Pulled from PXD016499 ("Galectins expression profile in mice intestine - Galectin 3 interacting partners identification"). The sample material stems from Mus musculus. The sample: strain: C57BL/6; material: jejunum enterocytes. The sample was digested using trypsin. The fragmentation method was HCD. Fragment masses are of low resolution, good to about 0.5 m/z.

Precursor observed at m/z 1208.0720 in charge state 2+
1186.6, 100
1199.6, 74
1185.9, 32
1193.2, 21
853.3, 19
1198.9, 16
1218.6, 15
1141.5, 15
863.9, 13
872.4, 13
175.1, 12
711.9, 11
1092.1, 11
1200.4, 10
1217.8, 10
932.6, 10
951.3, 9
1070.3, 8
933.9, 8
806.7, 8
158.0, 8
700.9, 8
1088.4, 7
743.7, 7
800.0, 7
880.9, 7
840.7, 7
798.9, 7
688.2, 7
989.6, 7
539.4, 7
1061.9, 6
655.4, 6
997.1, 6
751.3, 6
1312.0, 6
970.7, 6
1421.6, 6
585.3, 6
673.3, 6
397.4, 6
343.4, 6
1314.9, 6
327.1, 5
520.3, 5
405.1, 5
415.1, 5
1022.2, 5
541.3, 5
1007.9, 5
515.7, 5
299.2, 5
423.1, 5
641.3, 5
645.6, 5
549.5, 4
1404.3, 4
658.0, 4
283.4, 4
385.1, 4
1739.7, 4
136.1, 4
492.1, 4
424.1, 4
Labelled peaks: 136.1 [immonium Y] | 158.0 [y1-NH3] | 175.1 [y1] | 405.1 [b4-H2O] | 423.1 [b4] | 549.5 [y4] | 673.3 [b6] | 872.4 [y15^2] | 997.1 [y17^2] | 1070.3 [y9-H2O] | 1088.4 [y9] | 1198.9 [precursor-H2O^2] | 1200.4 [y10-NH3] | 1217.8 [y10]
First choice: TASYYSPSGQREFTAGYVQFR (prob. 90%)
Precursor mass error: +0.1 ppm | Share of listed intensity explained: 17% | Bonds covered: 6 of 20 | From protein: Intelectin-1a (Itln1, O88310) | Species: Mus musculus | Neutral mass: 2414.129 Da